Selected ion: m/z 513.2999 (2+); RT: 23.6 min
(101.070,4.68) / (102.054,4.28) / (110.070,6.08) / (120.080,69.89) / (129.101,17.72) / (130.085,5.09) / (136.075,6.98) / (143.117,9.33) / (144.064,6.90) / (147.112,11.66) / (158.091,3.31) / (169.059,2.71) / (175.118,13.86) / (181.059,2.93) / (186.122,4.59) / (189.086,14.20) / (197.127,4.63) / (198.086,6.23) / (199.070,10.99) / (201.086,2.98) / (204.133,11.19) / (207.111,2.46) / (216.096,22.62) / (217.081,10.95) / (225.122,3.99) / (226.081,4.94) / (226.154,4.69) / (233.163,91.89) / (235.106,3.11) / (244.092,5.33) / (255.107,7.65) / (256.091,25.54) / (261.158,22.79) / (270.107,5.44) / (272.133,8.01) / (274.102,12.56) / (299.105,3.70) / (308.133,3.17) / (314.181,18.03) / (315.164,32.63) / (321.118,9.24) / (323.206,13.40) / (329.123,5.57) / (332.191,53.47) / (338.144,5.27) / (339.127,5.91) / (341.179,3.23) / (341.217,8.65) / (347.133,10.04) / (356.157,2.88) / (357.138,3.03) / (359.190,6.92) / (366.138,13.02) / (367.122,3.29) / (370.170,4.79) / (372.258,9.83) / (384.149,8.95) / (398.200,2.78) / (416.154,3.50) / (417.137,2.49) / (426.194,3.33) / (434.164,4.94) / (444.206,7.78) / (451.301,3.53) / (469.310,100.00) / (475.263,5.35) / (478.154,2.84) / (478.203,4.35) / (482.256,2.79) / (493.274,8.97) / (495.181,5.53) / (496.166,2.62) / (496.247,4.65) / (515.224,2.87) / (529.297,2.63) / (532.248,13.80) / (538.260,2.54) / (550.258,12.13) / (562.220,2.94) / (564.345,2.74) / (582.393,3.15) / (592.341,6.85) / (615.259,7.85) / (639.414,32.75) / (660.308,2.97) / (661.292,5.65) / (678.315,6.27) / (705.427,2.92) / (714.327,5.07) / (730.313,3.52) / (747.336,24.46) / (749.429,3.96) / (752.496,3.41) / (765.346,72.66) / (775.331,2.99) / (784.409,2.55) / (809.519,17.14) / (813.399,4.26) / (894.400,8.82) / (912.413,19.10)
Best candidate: DTGIGIPPKK
How sure: very high
Mods: none
Chemical formula: C46H80N12O14
Stretches of unproven order: D1-T2, P8-K9
Peaks accounted for: 129.10 (y(1)-H2O); 130.09 (y(1)-NH3); 147.11 (y(1)); 189.09 (a(2)); 199.07 (b(2)-H2O); 217.08 (b(2)); 256.09 (b(3)-H2O); 274.10 (b(3)); 323.21 (internal PPK); 341.22 (internal GIGI); 372.26 (y(3)); 426.19 (b(5)-H2O); 444.21 (b(5)); 451.30 (y(4)-H2O); 469.31 (y(4)); 582.39 (y(5)); 639.41 (y(6)); 752.50 (y(7)); 809.52 (y(8))

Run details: Biological source: Flavobacterium johnsoniae UW101. The sample: strain: UW101; material: soluble fraction; extract: SDS-PAGE gel bands, trypsin digest. The digest was prepared with trypsin. Mass spectrometer used: Orbitrap Fusion Lumos.